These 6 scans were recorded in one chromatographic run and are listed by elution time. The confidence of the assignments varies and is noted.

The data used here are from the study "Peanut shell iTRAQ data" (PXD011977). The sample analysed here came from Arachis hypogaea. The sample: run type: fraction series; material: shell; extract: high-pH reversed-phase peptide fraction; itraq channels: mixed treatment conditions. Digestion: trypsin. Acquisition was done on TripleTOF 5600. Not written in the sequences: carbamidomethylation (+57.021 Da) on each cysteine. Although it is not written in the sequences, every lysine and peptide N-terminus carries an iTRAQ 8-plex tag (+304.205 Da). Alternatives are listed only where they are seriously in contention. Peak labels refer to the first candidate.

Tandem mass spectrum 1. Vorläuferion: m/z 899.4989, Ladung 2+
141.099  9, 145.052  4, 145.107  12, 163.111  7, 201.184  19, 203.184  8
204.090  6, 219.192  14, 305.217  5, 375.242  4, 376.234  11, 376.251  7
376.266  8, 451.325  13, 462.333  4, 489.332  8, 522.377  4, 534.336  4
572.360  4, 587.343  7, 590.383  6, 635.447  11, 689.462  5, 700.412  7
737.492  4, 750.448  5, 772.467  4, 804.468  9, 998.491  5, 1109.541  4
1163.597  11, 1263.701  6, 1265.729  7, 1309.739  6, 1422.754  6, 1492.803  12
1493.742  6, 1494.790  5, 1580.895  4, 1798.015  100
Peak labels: [(451.325, "y1"), (635.447, "y3"), (1109.541, "y7"), (1422.754, "y10"), (376.251, "b1"), (489.332, "b2"), (590.383, "b3"), (689.462, "b4"), (804.468, "b5"), (572.360, "b3-18"), (1798.015, "p")]
Plausible peptides:
#1 AITVDEDDIAK | 0.80
#2 other | 0.20

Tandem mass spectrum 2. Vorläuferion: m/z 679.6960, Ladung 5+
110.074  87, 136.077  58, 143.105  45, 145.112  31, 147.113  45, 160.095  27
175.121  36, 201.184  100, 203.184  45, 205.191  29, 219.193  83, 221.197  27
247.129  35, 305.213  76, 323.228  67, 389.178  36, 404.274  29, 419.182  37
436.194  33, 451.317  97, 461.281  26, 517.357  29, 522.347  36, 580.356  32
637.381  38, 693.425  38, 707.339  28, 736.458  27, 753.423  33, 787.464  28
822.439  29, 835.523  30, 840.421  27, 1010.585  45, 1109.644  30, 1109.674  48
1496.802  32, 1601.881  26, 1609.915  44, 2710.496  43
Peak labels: none made
Plausible peptides: not identified

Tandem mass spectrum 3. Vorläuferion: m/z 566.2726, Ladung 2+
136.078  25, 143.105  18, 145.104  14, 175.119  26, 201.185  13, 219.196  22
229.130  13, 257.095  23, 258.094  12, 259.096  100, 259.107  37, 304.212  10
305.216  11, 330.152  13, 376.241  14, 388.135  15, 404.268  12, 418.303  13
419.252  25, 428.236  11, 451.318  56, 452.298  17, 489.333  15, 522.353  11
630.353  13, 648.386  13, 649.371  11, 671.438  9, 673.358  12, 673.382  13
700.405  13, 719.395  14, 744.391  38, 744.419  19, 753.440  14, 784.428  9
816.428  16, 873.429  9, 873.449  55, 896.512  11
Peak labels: none made
Plausible peptides: no peptide assigned

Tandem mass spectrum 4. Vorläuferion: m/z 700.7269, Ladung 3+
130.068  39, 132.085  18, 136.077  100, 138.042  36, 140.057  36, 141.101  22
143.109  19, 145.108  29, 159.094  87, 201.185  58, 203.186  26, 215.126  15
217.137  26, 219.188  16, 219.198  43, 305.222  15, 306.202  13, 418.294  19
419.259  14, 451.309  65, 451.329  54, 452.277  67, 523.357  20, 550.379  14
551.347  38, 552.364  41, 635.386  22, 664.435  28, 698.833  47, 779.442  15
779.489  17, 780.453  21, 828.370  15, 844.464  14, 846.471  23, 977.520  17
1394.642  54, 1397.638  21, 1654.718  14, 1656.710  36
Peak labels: none made
Plausible peptides: no peptide assigned

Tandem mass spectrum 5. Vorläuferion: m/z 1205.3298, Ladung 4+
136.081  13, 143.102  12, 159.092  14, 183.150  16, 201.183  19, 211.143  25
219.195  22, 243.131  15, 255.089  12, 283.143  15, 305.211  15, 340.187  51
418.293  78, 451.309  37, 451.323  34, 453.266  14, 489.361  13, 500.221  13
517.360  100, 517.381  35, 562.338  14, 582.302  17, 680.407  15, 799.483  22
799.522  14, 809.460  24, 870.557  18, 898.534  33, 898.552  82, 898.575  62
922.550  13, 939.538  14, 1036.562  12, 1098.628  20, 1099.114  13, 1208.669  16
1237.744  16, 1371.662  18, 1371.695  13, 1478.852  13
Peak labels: [(451.323, "y1"), (680.407, "y3"), (809.460, "y4"), (922.550, "y5"), (1371.695, "y9"), (418.293, "b1"), (517.360, "b2"), (799.483, "b5"), (898.575, "b6"), (1237.744, "b9"), (562.338, "y2-17"), (453.266, "y5-17^2+"), (489.361, "a2"), (211.143, "internal PL"), (243.131, "internal LE"), (159.092, "Imm-W"), (305.211, "intact tag")]
Plausible peptides:
#1 IVPQGVPLEIEFSDENPLECASSSQWMVYGDNIETQK | 0.90
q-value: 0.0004 | Source protein: Uncharacterized protein (Ahy_B05g074259, A0A444YYC7) | Protein positions: 103-139

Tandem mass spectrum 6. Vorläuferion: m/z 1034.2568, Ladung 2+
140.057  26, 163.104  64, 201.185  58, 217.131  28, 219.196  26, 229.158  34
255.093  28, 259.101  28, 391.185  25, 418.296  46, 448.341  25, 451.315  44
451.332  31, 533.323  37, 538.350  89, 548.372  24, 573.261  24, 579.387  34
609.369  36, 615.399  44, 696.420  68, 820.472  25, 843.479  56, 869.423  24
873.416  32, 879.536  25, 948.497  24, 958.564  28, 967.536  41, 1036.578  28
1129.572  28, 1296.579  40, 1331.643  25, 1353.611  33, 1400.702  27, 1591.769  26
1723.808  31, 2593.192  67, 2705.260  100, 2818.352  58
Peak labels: none made
Plausible peptides: unidentified